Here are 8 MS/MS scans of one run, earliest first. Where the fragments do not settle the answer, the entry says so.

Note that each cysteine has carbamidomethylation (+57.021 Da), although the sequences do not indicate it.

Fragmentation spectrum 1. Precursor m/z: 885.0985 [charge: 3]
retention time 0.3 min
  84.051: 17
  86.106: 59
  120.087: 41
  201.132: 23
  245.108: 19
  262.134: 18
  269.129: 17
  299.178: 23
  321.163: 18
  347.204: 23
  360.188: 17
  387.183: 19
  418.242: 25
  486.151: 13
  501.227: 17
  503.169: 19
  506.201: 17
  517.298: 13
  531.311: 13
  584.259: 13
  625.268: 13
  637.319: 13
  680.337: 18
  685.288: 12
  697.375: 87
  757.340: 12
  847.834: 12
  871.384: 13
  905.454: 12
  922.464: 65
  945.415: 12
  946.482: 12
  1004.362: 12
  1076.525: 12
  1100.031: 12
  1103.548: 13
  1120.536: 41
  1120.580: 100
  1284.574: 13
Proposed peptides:
1) GGFIALSQMGDANASIPTPQPVYYR (0.60)
Measured neutral mass: 2652.274 Da
Marked peaks: y5-NH3+ 680.337 | y5+ 697.375 | b9+ 905.454 | y7+ 922.464 | y9-NH3+ 1103.548 | y9+ 1120.580

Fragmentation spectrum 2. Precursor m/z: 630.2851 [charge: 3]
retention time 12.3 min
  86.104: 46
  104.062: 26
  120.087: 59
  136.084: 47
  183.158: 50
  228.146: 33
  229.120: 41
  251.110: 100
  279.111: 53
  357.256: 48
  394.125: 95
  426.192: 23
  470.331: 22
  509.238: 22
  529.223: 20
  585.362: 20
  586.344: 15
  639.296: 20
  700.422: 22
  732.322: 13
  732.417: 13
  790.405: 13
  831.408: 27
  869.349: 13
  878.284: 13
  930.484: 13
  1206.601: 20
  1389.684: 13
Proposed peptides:
1) DYDYILDCMDDLPIK (0.90)
Calculated monoisotopic mass: 1887.8271 Da
Precursor mass error: +3.4 ppm
Backbone bonds with an ion: 4 of 14
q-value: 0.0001
Measured neutral mass: 1887.833 Da
Marked peaks: y3+ 357.256 | b3+ 394.125 | y4+ 470.331 | y5+ 585.362

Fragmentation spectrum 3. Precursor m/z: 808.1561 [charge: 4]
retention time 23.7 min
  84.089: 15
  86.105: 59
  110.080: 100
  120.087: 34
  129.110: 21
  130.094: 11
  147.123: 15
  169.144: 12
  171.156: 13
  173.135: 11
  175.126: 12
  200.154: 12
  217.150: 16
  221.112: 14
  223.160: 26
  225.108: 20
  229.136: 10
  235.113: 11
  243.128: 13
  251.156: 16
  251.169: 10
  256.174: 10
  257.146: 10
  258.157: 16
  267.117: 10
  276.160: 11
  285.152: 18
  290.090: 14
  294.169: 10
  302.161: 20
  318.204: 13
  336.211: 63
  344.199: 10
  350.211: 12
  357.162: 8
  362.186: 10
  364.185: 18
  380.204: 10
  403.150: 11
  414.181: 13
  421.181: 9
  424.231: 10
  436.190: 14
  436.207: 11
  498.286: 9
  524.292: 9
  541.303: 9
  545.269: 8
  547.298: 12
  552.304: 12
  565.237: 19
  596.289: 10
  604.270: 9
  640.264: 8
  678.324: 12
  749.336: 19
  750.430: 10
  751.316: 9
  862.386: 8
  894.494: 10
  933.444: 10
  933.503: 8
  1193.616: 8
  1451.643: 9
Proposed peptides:
1) VVHLMGLMSDGGVHSHIEHFIALALECEK (0.90)
Calculated monoisotopic mass: 3228.5882 Da
Precursor mass error: +2.2 ppm
Backbone bonds with an ion: 8 of 28
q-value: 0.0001
Protein: 2,3-bisphosphoglycerate-independent phosphoglycerate mutase (gpmI, P56196)
Location: 105-133
Measured neutral mass: 3228.595 Da
Marked peaks: y2+ 276.160 | b3+ 336.211 | y3+ 436.190 | y4+ 565.237 | y5+ 678.324 | y6+ 749.336 | b7+ 750.430 | y10+ 1193.616

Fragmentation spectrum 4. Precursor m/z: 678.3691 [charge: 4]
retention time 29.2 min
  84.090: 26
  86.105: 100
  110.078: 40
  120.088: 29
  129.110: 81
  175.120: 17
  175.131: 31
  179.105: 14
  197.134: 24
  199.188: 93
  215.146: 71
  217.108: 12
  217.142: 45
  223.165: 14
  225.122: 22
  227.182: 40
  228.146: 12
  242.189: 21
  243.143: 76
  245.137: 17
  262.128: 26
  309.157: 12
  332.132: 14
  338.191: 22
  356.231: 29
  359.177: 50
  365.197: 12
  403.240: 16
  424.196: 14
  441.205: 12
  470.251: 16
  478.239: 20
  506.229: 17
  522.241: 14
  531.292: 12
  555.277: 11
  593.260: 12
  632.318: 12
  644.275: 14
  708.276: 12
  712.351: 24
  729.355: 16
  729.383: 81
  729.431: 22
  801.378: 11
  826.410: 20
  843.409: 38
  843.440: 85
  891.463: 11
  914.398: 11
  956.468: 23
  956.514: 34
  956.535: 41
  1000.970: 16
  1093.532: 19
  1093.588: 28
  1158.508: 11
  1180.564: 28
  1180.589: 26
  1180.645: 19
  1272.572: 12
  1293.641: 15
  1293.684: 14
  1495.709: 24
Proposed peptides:
1) LLELLKPFNFSDLSHLNPTQLDR (0.90)
Calculated monoisotopic mass: 2709.4490 Da
Precursor mass error: -0.6 ppm
Backbone bonds with an ion: 9 of 22
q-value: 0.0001
Protein: Glutamate--tRNA ligase (gltX, A0ABD7CBJ0)
Location: 320-342
Measured neutral mass: 2709.447 Da
Marked peaks: y1+ 175.120 | y6++ 365.197 | y12+++ 470.251 | y4+ 531.292 | int. PTQLD 555.277 | y6-NH3+ 712.351 | y6+ 729.383 | y7-NH3+ 826.410 | y7+ 843.440 | y8+ 956.514 | y9+ 1093.588 | y10+ 1180.589 | y11+ 1293.684

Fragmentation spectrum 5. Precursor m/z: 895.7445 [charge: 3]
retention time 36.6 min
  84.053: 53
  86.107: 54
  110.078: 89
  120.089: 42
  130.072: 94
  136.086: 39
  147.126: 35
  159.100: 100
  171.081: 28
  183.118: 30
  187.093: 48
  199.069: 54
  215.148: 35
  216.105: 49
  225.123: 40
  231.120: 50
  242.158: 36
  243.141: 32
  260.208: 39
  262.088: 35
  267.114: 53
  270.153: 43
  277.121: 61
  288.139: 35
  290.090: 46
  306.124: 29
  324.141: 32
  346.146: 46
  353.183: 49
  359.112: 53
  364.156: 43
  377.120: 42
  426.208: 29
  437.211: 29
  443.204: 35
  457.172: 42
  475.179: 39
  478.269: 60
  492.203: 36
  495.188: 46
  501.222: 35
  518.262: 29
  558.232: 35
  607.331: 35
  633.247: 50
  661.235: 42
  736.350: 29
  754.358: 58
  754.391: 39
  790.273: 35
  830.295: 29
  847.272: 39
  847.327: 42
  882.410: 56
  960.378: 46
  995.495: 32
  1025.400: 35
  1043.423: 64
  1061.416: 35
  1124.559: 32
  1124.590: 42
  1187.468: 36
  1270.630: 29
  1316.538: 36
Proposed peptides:
1) CESFHEGLTWSQVEIQFESMIK (0.90)
Calculated monoisotopic mass: 2684.2251 Da
Precursor mass error: -5.0 ppm
Backbone bonds with an ion: 8 of 21
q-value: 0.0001
Measured neutral mass: 2684.212 Da
Marked peaks: y4-NH3++ 231.120 | a2+ 262.088 | b3+ 377.120 | y4+ 478.269 | b5+ 661.235 | y6+ 754.391 | b6+ 790.273 | b8+ 960.378 | b9-H2O+ 1043.423 | b9+ 1061.416 | y9+ 1124.559 | b11-H2O+ 1316.538

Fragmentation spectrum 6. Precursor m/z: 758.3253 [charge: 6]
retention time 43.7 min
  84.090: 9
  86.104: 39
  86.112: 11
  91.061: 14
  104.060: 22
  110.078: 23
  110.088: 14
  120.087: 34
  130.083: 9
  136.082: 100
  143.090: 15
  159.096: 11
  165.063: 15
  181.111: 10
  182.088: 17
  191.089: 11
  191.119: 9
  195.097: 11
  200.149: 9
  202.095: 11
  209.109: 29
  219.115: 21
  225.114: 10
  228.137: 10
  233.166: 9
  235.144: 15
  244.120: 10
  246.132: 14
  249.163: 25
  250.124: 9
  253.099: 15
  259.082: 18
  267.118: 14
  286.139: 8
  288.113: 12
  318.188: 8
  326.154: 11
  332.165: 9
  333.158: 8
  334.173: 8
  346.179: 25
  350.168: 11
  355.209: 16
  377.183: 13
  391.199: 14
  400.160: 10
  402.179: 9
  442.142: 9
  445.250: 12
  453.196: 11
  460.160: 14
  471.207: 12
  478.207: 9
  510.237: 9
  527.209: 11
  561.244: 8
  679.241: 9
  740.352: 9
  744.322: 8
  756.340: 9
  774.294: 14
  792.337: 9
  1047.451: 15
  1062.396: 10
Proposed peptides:
1) EMNSSNLYMSMSSWCYTHSLDGSGLFLFDHAAEEYEHAK (0.25)
2) EM[Oxidation]NSSNLYMSMSSWCYTHSLDGAGLFLFDHAAEEYEHAK (0.20)
3) EMNSSNLYM[Oxidation]SMSSWCYTHSLDGAGLFLFDHAAEEYEHAK (0.10)
4) EMNSSNLYMSM[Oxidation]SSWCYTHSLDGAGLFLFDHAAEEYEHAK (0.05)
Measured neutral mass: 4543.908 Da
Marked peaks (first sequence): y8+++ 326.154 | y3+ 355.209 | y7++ 453.196

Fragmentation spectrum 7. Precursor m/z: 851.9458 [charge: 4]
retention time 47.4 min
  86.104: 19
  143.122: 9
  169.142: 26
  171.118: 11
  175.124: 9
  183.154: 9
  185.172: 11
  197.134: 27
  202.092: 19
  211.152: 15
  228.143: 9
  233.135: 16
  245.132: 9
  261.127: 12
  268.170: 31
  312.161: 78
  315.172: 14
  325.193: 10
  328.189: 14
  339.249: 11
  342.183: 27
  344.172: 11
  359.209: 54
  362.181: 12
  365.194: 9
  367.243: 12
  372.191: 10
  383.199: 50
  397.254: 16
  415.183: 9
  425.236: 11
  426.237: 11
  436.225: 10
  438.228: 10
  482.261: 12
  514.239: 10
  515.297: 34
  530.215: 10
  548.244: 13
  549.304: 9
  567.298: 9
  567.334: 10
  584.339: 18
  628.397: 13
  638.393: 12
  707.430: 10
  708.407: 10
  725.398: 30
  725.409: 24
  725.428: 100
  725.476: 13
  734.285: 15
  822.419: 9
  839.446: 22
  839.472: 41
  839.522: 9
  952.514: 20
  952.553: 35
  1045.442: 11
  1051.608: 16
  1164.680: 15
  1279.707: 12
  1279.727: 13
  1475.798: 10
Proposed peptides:
1) GIVSNIVPVADMPYTADGEPVDIVLNPLGVPSR (0.90)
Calculated monoisotopic mass: 3403.7697 Da
Precursor mass error: -4.6 ppm
Backbone bonds with an ion: 8 of 32
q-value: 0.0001
Protein: Bifunctional DNA-directed RNA polymerase subunit beta-beta' (rpoBC, O25806)
Location: 1102-1134
Measured neutral mass: 3403.754 Da
Marked peaks: y3-NH3+ 342.183 | y3+ 359.209 | int. PVDI 425.236 | y5+ 515.297 | b6+ 584.339 | y7-H2O+ 707.430 | y7-NH3+ 708.407 | y7+ 725.428 | y8+ 839.472 | y9+ 952.553 | y10+ 1051.608 | y12+ 1279.727

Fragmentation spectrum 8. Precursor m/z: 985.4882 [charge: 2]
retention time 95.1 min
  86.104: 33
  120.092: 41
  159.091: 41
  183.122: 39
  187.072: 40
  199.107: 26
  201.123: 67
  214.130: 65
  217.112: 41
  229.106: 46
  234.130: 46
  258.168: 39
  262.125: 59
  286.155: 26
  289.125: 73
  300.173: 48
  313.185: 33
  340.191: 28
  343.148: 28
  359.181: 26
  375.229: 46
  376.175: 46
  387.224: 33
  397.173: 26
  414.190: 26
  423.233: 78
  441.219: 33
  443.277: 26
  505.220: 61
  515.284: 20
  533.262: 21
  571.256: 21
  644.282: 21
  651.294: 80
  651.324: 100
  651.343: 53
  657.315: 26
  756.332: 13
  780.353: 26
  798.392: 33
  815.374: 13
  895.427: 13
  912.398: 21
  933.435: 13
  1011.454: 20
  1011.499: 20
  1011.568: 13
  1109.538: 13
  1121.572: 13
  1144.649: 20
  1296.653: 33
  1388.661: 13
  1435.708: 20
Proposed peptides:
1) DALNFLWVVNFPMFEK (0.90)
Calculated monoisotopic mass: 1968.9808 Da
Precursor mass error: -9.6 ppm
Backbone bonds with an ion: 6 of 15
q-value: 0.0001
Protein: Aspartate--tRNA(Asp/Asn) ligase (aspS, P56459)
Location: 420-435
Measured neutral mass: 1968.962 Da
Marked peaks: immonium W 159.091 | b2+ 187.072 | b4-NH3+ 397.173 | y3+ 423.233 | y5+ 651.324 | b6-NH3+ 657.315 | y6+ 798.392 | y8+ 1011.499 | y10+ 1296.653

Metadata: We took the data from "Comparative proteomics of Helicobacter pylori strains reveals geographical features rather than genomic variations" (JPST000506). Cleaved with trypsin.